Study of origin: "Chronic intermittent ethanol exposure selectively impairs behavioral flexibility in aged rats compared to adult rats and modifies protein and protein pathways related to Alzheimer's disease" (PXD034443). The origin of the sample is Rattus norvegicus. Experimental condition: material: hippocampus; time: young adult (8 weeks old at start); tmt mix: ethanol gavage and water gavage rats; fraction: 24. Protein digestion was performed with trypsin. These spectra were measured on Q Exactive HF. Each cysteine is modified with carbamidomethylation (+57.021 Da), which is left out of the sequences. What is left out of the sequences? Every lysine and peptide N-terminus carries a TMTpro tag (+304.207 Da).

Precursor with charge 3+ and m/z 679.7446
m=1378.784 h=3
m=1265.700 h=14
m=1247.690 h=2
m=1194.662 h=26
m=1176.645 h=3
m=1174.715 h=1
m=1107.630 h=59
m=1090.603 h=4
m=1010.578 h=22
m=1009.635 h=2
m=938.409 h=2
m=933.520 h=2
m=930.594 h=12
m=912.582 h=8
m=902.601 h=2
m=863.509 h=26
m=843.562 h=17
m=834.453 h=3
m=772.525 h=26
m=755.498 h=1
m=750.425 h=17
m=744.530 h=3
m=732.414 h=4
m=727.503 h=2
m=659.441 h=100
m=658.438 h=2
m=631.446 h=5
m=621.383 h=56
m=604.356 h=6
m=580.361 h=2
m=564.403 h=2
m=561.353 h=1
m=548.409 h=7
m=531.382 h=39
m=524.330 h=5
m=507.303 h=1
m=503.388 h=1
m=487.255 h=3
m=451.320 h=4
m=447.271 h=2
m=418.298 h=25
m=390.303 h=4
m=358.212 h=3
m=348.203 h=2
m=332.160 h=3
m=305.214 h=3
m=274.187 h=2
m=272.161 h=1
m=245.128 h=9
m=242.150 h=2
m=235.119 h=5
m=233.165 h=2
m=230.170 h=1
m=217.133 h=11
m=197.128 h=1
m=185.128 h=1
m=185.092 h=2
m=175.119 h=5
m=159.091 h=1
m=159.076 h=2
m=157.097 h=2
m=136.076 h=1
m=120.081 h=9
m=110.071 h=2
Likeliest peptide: LLQIASPFLEPHLVR
Assignment confidence: 99%
Modified residues: only the fixed ones | Theoretical neutral mass: 2036.2107 Da | Precursor error: +0.6 ppm | Matched intensity: 95% | Protein: Nuclear pore complex protein Nup155 (Nup155, P37199) | Position in protein: 1051-1065 | Species: Rattus norvegicus | Measured neutral mass: 2036.212 Da | Order not fixed by the main ion series: H12-L13
Peaks accounted for: 110.071 (immonium H) | 120.081 (immonium F) | 157.097 (internal-SP-CO) | 159.076 (internal-AS) | 175.119 (y(1)) | 185.092 (internal-SP) | 185.128 (internal-IA) | 217.133 (internal-PF-CO) | 235.119 (internal-PH) | 242.150 (internal-LQ) | 245.128 (internal-PF) | 272.161 (internal-IAS) | 274.187 (y(2)) | 305.214 (whole tag) | 332.160 (internal-SPF) | 348.203 (internal-PHL) | 358.212 (internal-PFL) | 390.303 (a(1)) | 418.298 (b(1)) | 447.271 (internal-PHLV) | 487.255 (internal-PFLE) | 503.388 (a(2)) | 507.303 (y(4)-NH3) | 524.330 (y(4)) | 531.382 (b(2)) | 604.356 (y(5)-NH3) | 621.383 (y(5)) | 631.446 (a(3)) | 659.441 (b(3)) | 732.414 (y(6)-H2O) | 744.530 (a(4)) | 750.425 (y(6)) | 755.498 (b(4)-NH3) | 772.525 (b(4)) | 843.562 (b(5)) | 863.509 (y(7)) | 902.601 (a(6)) | 912.582 (b(6)-H2O) | 930.594 (b(6)) | 1009.635 (b(7)-H2O) | 1010.578 (y(8)) | 1090.603 (y(9)-NH3) | 1107.630 (y(9)) | 1174.715 (b(8)) | 1176.645 (y(10)-H2O) | 1194.662 (y(10)) | 1247.690 (y(11)-H2O) | 1265.700 (y(11)) | 1378.784 (y(12))